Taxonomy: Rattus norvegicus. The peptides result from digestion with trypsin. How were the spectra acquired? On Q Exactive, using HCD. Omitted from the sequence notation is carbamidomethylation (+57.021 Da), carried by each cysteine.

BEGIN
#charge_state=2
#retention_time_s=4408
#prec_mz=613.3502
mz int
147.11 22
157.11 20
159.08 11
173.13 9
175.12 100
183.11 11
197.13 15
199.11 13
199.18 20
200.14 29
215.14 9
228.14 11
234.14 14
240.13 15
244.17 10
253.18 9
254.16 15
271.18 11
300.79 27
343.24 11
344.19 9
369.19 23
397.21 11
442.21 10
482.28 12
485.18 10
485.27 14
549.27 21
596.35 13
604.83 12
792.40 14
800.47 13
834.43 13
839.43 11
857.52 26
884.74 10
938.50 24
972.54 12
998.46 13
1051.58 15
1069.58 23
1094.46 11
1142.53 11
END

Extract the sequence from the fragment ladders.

The neutral mass calculated from the precursor m/z 613.3502 and charge 2+ is 1224.686 Da.

y ions read from the C-terminal end; the starting point is water plus a proton (19.018):
y1 175.12: +156.10 = R
y ion 857.52: +682.40 = residues left unassigned
y ion 972.54: +115.02 = D
y ion 1069.58: +97.04 = P
Delta mass, final y ion to intact peptide (MH+): 156.11 = R

From the N-terminus, the b series, with one proton (1.007) as its origin:
b2 254.16: +253.15 = a gap that fits P + R (order open)
b3 369.19: +115.03 = D
b ion 839.43: +470.24 = residues left unassigned
b ion 938.50: +99.07 = V
b ion 1051.58: +113.08 = L/I
Last b ion to whole peptide (MH+, less water): 156.10 = R

Combined: RPD[470.24 Da]VLR. These steps give only the mass of each gap. Leu and Ile weigh the same, so both are written L.

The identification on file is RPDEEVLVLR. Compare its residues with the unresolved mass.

EEVL accounts for the 470.24 gap (calc. 470.238).
Total: 1224.683 Da calculated, 1224.686 Da from the precursor.

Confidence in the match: 0.99
Explained peaks:
175.12	y1
857.52	y7
972.54	y8
1069.58	y9
254.16	b2
369.19	b3
839.43	b7
938.50	b8
1051.58	b9
157.11	y1-H2O
271.18	y2-NH3
604.83	parent-NH3²⁺